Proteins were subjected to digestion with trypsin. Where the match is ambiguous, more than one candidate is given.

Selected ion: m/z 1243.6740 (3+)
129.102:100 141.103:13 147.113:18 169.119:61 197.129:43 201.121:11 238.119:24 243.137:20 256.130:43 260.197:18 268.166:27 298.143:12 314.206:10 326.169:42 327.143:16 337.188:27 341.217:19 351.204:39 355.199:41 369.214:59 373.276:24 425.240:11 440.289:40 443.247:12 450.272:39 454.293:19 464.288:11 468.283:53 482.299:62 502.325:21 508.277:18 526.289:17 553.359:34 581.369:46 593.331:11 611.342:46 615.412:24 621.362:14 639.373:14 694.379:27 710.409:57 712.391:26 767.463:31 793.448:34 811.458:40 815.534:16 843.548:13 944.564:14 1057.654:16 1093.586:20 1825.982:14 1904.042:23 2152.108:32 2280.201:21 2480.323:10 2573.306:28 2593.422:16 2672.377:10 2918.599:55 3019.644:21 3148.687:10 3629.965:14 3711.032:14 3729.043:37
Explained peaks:
129.102 → y1-18
147.113 → y1
197.129 → b2
238.119 → int(PAS-18)
243.137 → int(LE)
256.130 → int(PAS)
260.197 → y2
268.166 → b3
298.143 → int(PEA)
314.206 → int(SLL)
326.169 → int(PID)
337.188 → b4-18
355.199 → b4
369.214 → int(PASL)
373.276 → y3
440.289 → a5
450.272 → b5-18
468.283 → b5
482.299 → int(PASLL)
502.325 → y4
526.289 → int(PIDLS)
581.369 → b6
611.342 → int(PASLLE)
615.412 → y5
639.373 → int(PIDLSL)
710.409 → b7
793.448 → b8-18
811.458 → b8
815.534 → y7
944.564 → y8
1057.654 → y9
1825.982 → y16
1904.042 → b18
2152.108 → y19
2280.201 → y20
2480.323 → y22
2573.306 → b24
2593.422 → y23
2672.377 → b25
2918.599 → y26
3019.644 → y27
3148.687 → y28
3629.965 → y33
3729.043 → precursor
Likeliest peptide: VPASLLETPIDLSLKPNDPEAENEVLETVLELIK - confident
Calculated mass: 3728.0023 Da
Error: -0.6 ppm
Bond coverage: 22 of 33
Order not shown by the fragments: P9-D11, S13-L14, P16-D18, P19-E24, T28-V29